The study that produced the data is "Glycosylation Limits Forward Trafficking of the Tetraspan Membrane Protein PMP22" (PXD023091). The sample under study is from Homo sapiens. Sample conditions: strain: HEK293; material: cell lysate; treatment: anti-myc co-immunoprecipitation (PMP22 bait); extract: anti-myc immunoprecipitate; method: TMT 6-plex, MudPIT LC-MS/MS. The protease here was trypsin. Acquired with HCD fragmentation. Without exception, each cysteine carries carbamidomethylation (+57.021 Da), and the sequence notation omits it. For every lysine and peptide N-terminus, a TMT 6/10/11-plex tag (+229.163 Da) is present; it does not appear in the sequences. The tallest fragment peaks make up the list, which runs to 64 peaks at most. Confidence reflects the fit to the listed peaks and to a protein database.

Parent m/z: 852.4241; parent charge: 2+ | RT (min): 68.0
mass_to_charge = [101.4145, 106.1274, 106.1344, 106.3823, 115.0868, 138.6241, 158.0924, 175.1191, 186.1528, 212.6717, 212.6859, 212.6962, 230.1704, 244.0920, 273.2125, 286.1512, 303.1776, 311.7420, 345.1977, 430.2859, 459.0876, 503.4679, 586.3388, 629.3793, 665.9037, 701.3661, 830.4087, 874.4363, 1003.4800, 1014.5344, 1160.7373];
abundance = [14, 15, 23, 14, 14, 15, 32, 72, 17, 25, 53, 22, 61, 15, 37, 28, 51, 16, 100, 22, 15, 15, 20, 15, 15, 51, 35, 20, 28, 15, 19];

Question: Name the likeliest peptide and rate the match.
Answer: DLQDELAGNSEQR
Confidence: 0.99
Also possible: none in contention

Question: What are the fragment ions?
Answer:
y1-NH3	158.0924
y1	175.1191
intact tag	230.1704
int. QD	244.0920
y2-NH3	286.1512
y2	303.1776
b1	345.1977
a2	430.2859
b3	586.3388
b4	701.3661
b5	830.4087
y8	874.4363
y9	1003.4800
b7	1014.5344

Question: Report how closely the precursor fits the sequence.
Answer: m/z calculated: 852.4235. Resulting error: +0.7 ppm.